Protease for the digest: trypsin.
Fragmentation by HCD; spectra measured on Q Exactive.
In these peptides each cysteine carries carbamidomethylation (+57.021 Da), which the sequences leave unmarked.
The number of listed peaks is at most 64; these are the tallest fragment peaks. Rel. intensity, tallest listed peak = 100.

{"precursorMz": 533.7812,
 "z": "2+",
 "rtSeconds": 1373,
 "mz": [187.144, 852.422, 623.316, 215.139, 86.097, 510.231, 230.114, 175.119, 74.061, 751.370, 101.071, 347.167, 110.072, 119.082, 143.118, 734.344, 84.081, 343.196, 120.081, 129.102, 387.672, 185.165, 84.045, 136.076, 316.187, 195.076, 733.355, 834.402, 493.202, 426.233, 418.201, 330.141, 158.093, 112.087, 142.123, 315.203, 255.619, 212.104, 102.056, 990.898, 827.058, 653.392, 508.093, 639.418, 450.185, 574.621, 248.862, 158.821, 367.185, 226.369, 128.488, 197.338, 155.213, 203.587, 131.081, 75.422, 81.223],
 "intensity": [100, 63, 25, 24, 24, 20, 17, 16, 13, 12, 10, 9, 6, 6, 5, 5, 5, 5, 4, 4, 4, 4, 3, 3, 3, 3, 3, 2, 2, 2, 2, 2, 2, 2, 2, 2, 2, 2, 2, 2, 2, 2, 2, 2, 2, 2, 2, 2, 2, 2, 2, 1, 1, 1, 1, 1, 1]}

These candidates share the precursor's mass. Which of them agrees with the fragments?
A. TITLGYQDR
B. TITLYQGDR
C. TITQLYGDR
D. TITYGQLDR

C, namely TITQLYGDR.

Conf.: 0.99
Peak annotations:
mz,ion
74.061,a(1)
84.045,imm. Q-NH3
86.097,imm. L/I
101.071,imm. Q
112.087,imm. R-NH3
136.076,imm. Y
158.093,y(1)-NH3
175.119,y(1)
187.144,a(2)
212.104,int. TQ-H2O
215.139,b(2)
230.114,int. TQ
255.619,y(4)^2
316.187,b(3)
330.141,y(3)-NH3
343.196,int. ITQ
347.167,y(3)
367.185,y(6)-H2O^2
418.201,y(7)-NH3^2
426.233,b(4)-H2O
493.202,y(4)-NH3
510.231,y(4)
623.316,y(5)
734.344,y(6)-NH3
751.370,y(6)
852.422,y(7)